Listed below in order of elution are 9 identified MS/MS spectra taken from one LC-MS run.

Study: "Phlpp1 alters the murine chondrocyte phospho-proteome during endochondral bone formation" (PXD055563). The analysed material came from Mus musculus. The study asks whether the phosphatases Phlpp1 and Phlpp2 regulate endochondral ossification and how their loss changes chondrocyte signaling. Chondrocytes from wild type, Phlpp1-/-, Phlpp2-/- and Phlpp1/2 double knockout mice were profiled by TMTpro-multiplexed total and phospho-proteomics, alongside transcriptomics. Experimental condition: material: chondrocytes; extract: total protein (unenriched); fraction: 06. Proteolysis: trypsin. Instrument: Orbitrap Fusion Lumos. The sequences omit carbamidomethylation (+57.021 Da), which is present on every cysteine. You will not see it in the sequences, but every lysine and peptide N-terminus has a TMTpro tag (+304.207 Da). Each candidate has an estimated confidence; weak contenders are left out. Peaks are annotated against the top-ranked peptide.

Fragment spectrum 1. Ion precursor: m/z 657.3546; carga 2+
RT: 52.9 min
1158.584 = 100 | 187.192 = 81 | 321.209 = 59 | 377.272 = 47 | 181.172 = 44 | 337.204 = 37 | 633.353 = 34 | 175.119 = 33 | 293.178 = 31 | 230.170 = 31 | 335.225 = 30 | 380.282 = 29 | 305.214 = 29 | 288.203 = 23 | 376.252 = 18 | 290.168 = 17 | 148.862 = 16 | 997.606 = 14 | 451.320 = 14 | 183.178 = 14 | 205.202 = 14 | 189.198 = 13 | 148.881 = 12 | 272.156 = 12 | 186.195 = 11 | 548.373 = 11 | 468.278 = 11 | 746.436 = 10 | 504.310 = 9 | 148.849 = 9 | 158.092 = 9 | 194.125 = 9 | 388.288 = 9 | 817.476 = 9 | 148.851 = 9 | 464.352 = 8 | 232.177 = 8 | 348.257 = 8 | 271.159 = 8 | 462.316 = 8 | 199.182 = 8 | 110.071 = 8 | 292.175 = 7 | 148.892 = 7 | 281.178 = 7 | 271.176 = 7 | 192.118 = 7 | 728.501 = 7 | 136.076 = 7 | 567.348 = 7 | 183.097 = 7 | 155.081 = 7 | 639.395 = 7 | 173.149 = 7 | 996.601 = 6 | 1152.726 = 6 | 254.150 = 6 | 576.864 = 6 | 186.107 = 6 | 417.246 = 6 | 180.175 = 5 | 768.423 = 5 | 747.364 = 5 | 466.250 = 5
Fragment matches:
- Y immonium, 136.076
- y1-NH3, 158.092
- y1, 175.119
- tag ion, 305.214
- a1, 348.257
- b1, 376.252
- y3, 417.246
- b2, 504.310
- b4, 768.423
Match: AQTYELER 85%; else AQTYEELR 5%

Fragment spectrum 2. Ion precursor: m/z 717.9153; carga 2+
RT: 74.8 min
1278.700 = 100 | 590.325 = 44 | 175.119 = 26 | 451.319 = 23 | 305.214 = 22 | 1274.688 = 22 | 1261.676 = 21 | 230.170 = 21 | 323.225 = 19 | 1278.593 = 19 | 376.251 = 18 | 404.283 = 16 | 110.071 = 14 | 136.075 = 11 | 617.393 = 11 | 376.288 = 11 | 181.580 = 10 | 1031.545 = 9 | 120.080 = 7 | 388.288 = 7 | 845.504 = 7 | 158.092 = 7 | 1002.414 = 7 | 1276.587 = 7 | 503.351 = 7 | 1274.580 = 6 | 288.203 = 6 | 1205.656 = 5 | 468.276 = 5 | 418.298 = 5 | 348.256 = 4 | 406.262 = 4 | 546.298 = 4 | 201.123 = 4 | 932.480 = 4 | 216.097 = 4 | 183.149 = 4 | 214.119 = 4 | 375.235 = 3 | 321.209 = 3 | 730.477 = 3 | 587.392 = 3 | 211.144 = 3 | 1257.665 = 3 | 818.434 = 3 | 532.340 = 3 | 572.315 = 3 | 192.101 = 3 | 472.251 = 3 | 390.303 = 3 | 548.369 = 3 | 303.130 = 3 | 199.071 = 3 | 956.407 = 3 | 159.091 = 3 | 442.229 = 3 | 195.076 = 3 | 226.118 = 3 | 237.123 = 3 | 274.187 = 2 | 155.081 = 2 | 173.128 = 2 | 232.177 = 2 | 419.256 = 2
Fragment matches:
- y1-NH3, 158.092
- y1, 175.119
- y2, 288.203
- internal TNS, 303.130
- tag ion, 305.214
- y3, 375.235
- a1, 376.288
- b1, 404.283
- internal VNID, 442.229
- y4-NH3, 472.251
- b2, 503.351
- y5-H2O, 572.315
- y5, 590.325
- b3, 617.393
- b4, 730.477
- y7, 818.434
- b5, 845.504
- y8, 932.480
- y9, 1031.545
Match: VVNIDTNSLR 99%

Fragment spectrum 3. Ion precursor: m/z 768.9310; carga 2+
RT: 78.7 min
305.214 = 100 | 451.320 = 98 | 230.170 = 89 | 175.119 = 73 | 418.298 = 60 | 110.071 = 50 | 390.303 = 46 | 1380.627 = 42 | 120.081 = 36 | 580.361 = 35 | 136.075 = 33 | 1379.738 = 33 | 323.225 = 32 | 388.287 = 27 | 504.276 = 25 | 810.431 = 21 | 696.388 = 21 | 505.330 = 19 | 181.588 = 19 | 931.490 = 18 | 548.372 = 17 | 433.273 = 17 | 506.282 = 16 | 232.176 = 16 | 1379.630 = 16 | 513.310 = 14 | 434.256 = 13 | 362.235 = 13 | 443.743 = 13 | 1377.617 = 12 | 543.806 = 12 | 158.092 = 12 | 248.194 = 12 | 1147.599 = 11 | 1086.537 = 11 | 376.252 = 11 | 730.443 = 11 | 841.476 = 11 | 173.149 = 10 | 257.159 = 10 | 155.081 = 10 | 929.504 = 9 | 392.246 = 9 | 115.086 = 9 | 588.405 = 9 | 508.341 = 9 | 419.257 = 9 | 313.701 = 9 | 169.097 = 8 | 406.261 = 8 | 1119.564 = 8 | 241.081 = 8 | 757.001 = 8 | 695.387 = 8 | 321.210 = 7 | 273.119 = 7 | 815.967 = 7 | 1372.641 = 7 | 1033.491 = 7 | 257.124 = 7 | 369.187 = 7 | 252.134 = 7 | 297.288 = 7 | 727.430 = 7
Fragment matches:
- F immonium, 120.081
- Y immonium, 136.075
- tag ion, 305.214
- a1, 390.303
- b1, 418.298
- y1, 451.320
- y2, 580.361
- b3, 696.388
- y3, 727.430
- b4, 810.431
- y4, 841.476
- b6, 1086.537
- y6, 1119.564
Match: IYDNFEK 98%

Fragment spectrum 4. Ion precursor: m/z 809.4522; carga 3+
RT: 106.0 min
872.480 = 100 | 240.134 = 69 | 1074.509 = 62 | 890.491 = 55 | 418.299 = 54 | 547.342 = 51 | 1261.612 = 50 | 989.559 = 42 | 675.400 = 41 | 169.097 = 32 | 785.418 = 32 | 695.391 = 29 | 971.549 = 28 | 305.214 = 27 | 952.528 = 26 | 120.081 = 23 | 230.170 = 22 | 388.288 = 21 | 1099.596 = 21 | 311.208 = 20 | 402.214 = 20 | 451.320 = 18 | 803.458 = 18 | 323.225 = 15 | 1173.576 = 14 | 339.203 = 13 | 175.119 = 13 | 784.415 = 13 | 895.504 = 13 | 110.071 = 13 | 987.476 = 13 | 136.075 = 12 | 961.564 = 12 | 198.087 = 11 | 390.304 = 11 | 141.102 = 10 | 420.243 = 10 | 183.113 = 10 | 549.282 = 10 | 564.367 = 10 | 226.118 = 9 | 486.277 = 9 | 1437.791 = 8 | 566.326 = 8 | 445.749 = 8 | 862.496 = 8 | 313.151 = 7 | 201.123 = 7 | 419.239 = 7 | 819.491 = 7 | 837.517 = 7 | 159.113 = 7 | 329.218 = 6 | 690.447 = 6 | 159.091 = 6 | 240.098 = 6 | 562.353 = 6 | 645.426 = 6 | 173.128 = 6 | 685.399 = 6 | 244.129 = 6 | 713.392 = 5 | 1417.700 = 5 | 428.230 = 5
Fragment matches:
- F immonium, 120.081
- internal PA-CO, 141.102
- internal PA, 169.097
- internal SL-CO, 173.128
- internal SL-H2O, 183.113
- internal SL, 201.123
- internal PAA, 240.134
- tag ion, 305.214
- internal VPAA, 339.203
- a1, 390.304
- b1, 418.299
- b2, 547.342
- internal KE, 562.353
- b3, 675.400
- internal GSLK, 690.447
- y3, 695.391
- b4, 803.458
- a5, 862.496
- b5-H2O, 872.480
- b5, 890.491
- y5, 895.504
- y6, 952.528
- a6, 961.564
- b6-H2O, 971.549
- b6, 989.559
- y7, 1099.596
- y11, 1437.791
Match: LEQQSVPAAVFGSLKED 99%

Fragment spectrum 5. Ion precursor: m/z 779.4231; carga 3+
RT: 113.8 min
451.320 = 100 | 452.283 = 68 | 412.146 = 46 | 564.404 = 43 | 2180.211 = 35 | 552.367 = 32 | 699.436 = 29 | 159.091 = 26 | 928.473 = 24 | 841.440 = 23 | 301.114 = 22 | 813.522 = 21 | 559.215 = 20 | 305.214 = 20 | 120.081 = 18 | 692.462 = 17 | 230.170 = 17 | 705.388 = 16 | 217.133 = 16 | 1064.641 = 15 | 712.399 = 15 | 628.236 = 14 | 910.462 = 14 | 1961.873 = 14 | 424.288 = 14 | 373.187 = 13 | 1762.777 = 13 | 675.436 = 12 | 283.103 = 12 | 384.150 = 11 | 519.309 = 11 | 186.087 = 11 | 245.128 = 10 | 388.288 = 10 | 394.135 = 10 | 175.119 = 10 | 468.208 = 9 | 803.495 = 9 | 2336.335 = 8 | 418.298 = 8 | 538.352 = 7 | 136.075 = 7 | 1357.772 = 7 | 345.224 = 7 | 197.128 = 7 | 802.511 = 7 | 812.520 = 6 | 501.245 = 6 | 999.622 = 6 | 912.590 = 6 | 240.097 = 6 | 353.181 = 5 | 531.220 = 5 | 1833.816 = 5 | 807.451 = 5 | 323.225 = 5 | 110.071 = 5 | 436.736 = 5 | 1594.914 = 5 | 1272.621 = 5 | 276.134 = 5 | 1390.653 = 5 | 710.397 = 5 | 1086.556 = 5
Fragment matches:
- F immonium, 120.081
- Y immonium, 136.075
- W immonium, 159.091
- internal PF-CO, 217.133
- internal PF, 245.128
- internal FQ, 276.134
- tag ion, 305.214
- internal PFQ, 373.187
- a1, 424.288
- y1, 451.320
- b1, 452.283
- internal PFQQ, 501.245
- y2, 564.404
- y3-NH3, 675.436
- y3, 692.462
- b3, 712.399
- y4-H2O, 802.511
- y4-NH3, 803.495
- b4, 841.440
- b5-H2O, 910.462
- b5, 928.473
- y6, 1064.641
- b8, 1272.621
Match: FPYESWGTPFQQLK 99%

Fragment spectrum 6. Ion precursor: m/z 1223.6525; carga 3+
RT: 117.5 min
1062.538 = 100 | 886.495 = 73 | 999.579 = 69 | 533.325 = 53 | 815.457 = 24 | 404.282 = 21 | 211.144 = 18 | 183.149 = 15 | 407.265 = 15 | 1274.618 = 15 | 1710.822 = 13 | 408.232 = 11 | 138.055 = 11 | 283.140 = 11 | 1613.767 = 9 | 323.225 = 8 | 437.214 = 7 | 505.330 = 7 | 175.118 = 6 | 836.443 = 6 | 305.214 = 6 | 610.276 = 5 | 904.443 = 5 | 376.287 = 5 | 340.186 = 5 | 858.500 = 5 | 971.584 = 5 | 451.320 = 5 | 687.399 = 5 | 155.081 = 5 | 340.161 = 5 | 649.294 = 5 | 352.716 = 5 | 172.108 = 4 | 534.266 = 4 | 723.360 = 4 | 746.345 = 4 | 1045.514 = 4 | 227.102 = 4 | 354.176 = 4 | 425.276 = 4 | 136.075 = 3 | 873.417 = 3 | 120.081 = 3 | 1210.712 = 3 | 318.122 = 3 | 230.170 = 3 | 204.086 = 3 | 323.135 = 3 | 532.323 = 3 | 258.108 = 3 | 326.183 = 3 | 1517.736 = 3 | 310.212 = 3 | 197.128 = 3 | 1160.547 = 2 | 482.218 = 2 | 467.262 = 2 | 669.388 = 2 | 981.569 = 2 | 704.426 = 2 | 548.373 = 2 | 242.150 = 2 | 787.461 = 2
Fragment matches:
- F immonium, 120.081
- internal PG, 155.081
- y1, 175.118
- internal IP-CO, 183.149
- internal VP, 197.128
- internal IP, 211.144
- internal EP, 227.102
- internal LQ, 242.150
- internal PGQ, 283.140
- tag ion, 305.214
- y2-NH3, 318.122
- internal PGQG, 340.161
- internal PEL, 340.186
- internal PGQA, 354.176
- a1, 376.287
- b1, 404.282
- internal PLIT, 425.276
- internal PGQGP, 437.214
- internal PGQAI, 467.262
- y3, 482.218
- a2, 505.330
- b2, 533.325
- internal PGQGPP, 534.266
- y4, 610.276
- b4-H2O, 669.388
- b4, 687.399
- y5, 723.360
- a5, 787.461
- b5, 815.457
- y6, 836.443
- a6, 858.500
- b6, 886.495
- y16++, 904.443
- a7, 971.584
- b7-H2O, 981.569
- b7, 999.579
- y8-NH3, 1045.514
- y8, 1062.538
- y9-NH3, 1160.547
- y10, 1274.618
- y14, 1613.767
- y15, 1710.822
Match: VEPGQAIPLITVPGQGPPPGGQPDPELLQFCR 99%

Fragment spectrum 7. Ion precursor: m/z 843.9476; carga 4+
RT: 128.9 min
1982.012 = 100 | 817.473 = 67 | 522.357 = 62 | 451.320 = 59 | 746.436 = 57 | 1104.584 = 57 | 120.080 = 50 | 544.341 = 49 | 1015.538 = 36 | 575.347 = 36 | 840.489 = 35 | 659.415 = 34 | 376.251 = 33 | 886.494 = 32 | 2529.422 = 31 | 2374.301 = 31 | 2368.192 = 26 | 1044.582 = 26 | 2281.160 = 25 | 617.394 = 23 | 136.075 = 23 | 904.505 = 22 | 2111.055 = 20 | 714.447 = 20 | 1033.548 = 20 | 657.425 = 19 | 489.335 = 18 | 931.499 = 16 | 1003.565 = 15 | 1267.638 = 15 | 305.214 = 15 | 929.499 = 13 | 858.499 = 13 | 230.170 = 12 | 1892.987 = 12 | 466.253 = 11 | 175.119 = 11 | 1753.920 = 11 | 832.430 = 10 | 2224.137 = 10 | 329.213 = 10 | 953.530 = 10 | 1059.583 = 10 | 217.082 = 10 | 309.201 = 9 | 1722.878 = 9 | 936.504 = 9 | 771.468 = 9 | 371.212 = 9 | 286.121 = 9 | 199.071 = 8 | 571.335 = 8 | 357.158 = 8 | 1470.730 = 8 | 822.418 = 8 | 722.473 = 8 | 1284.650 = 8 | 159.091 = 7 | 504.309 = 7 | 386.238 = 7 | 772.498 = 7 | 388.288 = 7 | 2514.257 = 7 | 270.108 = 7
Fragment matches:
- F immonium, 120.080
- W immonium, 159.091
- y1, 175.119
- internal PMG, 286.121
- tag ion, 305.214
- b1, 376.251
- b3, 544.341
- y4, 571.335
- b4, 657.425
- b5, 714.447
- b6, 771.468
- b7-H2O, 840.489
- b7, 858.499
- y7-NH3, 936.504
- y7, 953.530
- y10, 1284.650
- y11, 1470.730
- y14, 1753.920
- y16, 1982.012
- y17, 2111.055
- y18, 2224.137
- y19, 2281.160
- y20, 2368.192
Match: APALGGSFSGLEPMGLLWAMEPERPLWR 99%
Probable second peptide in the scan: QAAPCVLFFDELDSIAK, 3+, precursor 844.79. Ions: y1 451.320, b2 504.309, y2 522.357, b3 575.347, y4 722.473, b5 832.430, b6 931.499, b7 1044.582

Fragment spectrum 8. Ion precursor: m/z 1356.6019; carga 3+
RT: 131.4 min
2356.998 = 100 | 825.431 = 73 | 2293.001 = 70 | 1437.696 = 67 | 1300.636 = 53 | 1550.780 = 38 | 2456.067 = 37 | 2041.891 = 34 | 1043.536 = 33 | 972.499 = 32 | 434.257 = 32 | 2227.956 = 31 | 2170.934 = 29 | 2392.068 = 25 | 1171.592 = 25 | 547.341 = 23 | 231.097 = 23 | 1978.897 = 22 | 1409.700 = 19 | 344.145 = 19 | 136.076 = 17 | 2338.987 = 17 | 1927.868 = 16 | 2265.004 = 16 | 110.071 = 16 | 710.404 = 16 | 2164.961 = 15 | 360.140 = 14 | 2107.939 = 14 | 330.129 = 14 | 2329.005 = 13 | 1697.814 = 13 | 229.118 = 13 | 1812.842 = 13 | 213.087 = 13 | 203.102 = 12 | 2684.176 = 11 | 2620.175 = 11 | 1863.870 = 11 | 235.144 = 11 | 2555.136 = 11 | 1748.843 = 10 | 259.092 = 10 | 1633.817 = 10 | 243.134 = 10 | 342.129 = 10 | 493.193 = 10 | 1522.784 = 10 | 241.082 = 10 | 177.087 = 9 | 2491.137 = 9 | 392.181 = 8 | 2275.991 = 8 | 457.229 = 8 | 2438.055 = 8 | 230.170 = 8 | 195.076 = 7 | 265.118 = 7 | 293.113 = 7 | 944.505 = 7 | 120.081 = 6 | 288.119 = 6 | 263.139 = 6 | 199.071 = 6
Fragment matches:
- H immonium, 110.071
- F immonium, 120.081
- Y immonium, 136.076
- y2, 177.087
- y3-H2O, 288.119
- internal VDD, 330.129
- internal ETE-H2O, 342.129
- internal DDL, 344.145
- internal ETE, 360.140
- internal LYD, 392.181
- b1, 434.257
- internal EVVE, 457.229
- internal YVDD, 493.193
- b2, 547.341
- b3, 710.404
- b4, 825.431
- a5, 944.505
- b5, 972.499
- b6, 1043.536
- b7, 1171.592
- b8, 1300.636
- a9, 1409.700
- b9, 1437.696
- a10, 1522.784
- b10, 1550.780
- b11-CH4SO, 1633.817
- b11, 1697.814
- b12-CH4SO, 1748.843
- b12, 1812.842
- b13-CH4SO, 1863.870
- b13, 1927.868
- b14-CH4SO, 1978.897
- b15-CH4SO, 2107.939
- b16-CH4SO, 2164.961
Match: ELYDFAQEHLM[+15.9949]DDDEGEVVEYVDDLLETEESA 90%

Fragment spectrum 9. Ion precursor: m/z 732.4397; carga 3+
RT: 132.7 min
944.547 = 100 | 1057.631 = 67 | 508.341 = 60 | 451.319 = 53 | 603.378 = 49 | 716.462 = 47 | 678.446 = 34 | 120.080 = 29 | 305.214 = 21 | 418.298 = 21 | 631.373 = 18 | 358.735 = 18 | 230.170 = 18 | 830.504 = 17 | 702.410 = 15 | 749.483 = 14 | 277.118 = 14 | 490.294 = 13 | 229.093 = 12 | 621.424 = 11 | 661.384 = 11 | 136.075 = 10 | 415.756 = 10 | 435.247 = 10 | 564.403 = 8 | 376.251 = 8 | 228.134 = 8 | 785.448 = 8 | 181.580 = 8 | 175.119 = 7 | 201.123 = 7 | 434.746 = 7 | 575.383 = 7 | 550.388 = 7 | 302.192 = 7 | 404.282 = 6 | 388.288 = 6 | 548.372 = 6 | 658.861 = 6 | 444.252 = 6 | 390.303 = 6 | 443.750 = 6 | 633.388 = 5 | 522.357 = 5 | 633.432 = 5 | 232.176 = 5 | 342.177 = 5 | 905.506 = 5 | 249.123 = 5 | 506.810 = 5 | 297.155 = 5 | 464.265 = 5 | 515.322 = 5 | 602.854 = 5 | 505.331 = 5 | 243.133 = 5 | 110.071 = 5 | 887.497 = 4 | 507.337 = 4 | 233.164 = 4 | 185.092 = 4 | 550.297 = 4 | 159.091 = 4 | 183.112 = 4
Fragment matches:
- F immonium, 120.080
- internal NL, 228.134
- internal NN, 229.093
- internal EL, 243.133
- internal FE-CO, 249.123
- internal FE, 277.118
- tag ion, 305.214
- internal INN, 342.177
- b1, 376.251
- y1, 451.319
- b2, 490.294
- y2, 508.341
- a3, 575.383
- b3, 603.378
- y3, 621.424
- y4, 678.446
- b4, 716.462
- y5, 749.483
- b5, 830.504
- b6, 944.547
- b7, 1057.631
Match: ANLINNIFELAGLGK 99%